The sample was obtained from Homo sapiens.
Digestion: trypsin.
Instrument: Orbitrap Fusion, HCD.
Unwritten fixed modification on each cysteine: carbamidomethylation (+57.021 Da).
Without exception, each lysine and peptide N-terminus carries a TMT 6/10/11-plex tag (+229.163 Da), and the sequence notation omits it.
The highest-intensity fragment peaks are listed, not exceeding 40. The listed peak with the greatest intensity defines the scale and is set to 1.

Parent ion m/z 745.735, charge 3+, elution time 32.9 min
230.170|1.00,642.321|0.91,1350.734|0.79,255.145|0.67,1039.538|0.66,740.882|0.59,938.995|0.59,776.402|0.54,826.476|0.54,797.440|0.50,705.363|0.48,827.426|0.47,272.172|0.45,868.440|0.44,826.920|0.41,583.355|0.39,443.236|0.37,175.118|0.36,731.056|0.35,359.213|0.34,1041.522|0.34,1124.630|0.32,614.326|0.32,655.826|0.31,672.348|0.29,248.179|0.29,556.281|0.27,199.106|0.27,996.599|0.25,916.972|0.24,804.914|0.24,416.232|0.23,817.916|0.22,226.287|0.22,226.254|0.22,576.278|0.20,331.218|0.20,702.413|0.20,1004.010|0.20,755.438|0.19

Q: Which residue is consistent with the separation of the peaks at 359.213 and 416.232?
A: The two peaks differ by 57.019; this matches glycine (G), residue mass 57.021.

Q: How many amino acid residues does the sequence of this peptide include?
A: It contains 20 residues.

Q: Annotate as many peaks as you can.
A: 175.118: y1 +R, 272.172: y2 +P, 583.355: y5 +PTL, 755.438: y7 +AT, 826.476: y8 +A, 996.599: y10 +AV, 1124.630: y12 +GA, 1350.734: y14 +PE, 797.440: y16++ +SR, 938.995: y19++ +GPE, 359.213: b1 +E, 416.232: b2 +G, 642.321: b4 +PE, 443.236: b6++ +SR, 556.281: b8++ +PE, 655.826: b11++ +GAA, 705.363: b12++ +V, 740.882: b13++ +A, 776.402: b14++ +A, 826.920: b15++ +T, 255.145: y2-NH3, 868.440: b6-NH3, 576.278: b9-NH3++, 817.916: b15-H2O++, 916.972: b17-H2O++, 331.218: a1, 199.106: int(TP), 230.170: cleaved tag, 827.426: b15++ M+1

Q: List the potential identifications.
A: EGPESRPEGAAVAATPTLPR
Estimated probability: 99%